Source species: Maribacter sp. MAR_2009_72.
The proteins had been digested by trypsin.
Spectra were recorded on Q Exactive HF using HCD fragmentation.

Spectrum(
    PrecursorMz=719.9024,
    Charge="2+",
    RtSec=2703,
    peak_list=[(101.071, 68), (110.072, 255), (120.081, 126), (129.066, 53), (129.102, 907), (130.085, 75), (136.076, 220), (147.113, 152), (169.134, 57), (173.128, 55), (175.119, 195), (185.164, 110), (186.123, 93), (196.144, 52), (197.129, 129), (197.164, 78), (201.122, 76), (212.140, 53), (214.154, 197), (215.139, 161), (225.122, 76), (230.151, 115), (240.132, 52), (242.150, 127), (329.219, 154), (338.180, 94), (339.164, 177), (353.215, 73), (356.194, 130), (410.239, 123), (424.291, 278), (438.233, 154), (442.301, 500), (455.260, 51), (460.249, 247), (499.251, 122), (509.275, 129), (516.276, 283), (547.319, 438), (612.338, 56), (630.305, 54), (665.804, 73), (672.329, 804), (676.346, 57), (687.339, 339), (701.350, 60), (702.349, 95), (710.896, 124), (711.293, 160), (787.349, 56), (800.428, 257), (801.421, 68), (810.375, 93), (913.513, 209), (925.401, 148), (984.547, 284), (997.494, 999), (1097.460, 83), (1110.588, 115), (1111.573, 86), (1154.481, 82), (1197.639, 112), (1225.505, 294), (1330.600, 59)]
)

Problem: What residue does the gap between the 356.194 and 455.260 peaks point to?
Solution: With a residue mass of 99.068, valine (V) matches the gap of 99.066.

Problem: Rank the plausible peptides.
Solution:
* QINVALIGNPNTGK | secure, 99%

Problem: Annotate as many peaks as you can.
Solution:
129.102: y1-H2O
687.339: y7
984.547: y10
516.276: y5
800.428: y8
913.513: y9
214.154: a2
339.164: b3-NH3
438.233: b4-NH3
147.113: y1
356.194: b3
509.275: b5-NH3
242.150: b2
710.896: precursor-H2O^2
499.251: y5-NH3
1197.639: y12
338.180: b3-H2O
186.123: y2-H2O
225.122: b2-NH3
130.085: y1-NH3
101.071: a1
455.260: b4